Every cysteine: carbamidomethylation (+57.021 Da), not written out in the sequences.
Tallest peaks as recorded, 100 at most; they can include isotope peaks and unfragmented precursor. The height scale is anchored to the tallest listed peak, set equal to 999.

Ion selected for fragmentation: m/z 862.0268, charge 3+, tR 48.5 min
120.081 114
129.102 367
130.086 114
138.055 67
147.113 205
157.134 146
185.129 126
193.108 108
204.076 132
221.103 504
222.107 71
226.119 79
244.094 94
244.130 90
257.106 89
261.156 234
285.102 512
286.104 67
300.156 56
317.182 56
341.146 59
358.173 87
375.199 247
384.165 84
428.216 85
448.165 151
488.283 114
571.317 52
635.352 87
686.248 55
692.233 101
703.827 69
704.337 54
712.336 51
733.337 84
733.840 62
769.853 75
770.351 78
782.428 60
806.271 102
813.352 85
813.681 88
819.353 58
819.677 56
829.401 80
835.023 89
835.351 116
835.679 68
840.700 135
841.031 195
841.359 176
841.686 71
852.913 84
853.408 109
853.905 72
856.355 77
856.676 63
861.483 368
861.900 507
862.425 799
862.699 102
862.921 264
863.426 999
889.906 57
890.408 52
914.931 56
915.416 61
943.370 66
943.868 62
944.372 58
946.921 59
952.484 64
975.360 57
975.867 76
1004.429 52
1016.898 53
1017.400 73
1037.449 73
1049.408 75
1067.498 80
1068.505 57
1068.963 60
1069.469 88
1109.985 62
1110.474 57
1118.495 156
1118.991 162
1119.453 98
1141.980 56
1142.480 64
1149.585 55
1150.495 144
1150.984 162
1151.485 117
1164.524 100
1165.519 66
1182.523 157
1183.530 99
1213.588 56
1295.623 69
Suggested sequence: M(+15.99)HYEDNPTDHDHM(+15.99)FFFLNNK (confident, 99%)
Modifications: oxidation on M1 and oxidation on M13
Molecular formula: C114H154N30O36S2
Calculated mass: 2583.0583 Da
Intensity explained: 39%
Backbone bonds with an ion: 13 of 19
Residues whose order the peaks leave open: M1-H2, P7-D9, H10-D11, H12-F14
Labelled peaks:
* 285.102 = b2
* 221.103 = b2-CH4SO
* 129.102 = y1-H2O
* 375.199 = y3
* 261.156 = y2
* 147.113 = y1
* 1118.991 = y18-CH4SO^2+i
* 1118.495 = y18-CH4SO^2
* 448.165 = b3
* 1150.495 = y18^2
* 130.086 = y1-NH3
* 120.081 = imm. F
* 488.283 = y4
* 806.271 = b6
* 692.233 = b5
* 244.130 = y2-NH3
* 257.106 = a2
* 1069.469 = y17^2+i
* 358.173 = y3-NH3
* 635.352 = y5
* 384.165 = b3-CH4SO
* 733.337 = y11^2
* 856.355 = precursor-NH3^3
* 975.867 = b15^2+i
* 222.107 = b2-CH4SO+i
* 286.104 = b2+i
* 1142.480 = y18-NH3^2+i
* 733.840 = y11^2+i
* 1068.963 = y17^2
* 782.428 = y6
* 946.921 = y15^2
* 975.360 = b15^2
* 889.906 = y14^2
* 1213.588 = y9
* 1141.980 = y18-NH3^2
* 686.248 = b11^2
* 1149.585 = y9-CH4SO
* 890.408 = y14^2+i
* 1004.429 = y16^2

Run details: The sample is from Dicentrarchus labrax. Digestion protease: trypsin. For these measurements the instrument was Orbitrap Exploris 480.